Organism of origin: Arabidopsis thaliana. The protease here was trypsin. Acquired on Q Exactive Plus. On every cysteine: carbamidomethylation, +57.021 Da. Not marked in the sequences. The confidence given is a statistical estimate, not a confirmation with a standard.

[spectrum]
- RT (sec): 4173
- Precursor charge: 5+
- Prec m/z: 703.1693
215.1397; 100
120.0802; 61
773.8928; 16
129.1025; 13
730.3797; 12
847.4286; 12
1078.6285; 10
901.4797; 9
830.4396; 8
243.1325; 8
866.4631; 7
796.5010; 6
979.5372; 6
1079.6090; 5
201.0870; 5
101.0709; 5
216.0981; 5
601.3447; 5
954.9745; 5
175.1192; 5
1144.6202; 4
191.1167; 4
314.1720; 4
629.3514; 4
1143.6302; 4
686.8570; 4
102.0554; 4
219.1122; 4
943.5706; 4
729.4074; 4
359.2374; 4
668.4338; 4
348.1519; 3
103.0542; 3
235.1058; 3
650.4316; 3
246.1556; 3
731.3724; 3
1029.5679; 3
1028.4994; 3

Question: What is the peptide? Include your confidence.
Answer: LKLELAQFAELEAFSQFSSDLDKATQNQLAR (confidence 99%)

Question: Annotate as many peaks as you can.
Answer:
imm(Q)	101.0709
imm(E)	102.0554
imm(F)	120.0802
y1	175.1192
int FA-CO	191.1167
int AE	201.0870
int LE-CO	215.1397
int SQ	216.0981
int FA	219.1122
int FS	235.1058
int LE	243.1325
y2	246.1556
int ELA	314.1720
y3	359.2374
y5	601.3447
y11²⁺	629.3514
b6-H2O	650.4316
b6	668.4338
y12²⁺	686.8570
y6	729.4074
y13²⁺	730.3797
y14²⁺	773.8928
b7	796.5010
y7	830.4396
y15²⁺	847.4286
y8	901.4797
b8	943.5706
y17²⁺	954.9745
y18²⁺	1028.4994
y9	1029.5679
b10	1143.6302
y10	1144.6202

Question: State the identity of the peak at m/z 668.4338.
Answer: Ion b6 is the peak at m/z 668.4338: the first 6 residues (LKLELA), charge 1+.

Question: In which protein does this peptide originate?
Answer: ATP synthase subunit alpha, chloroplastic (atpA, P56757), residues 383 to 413.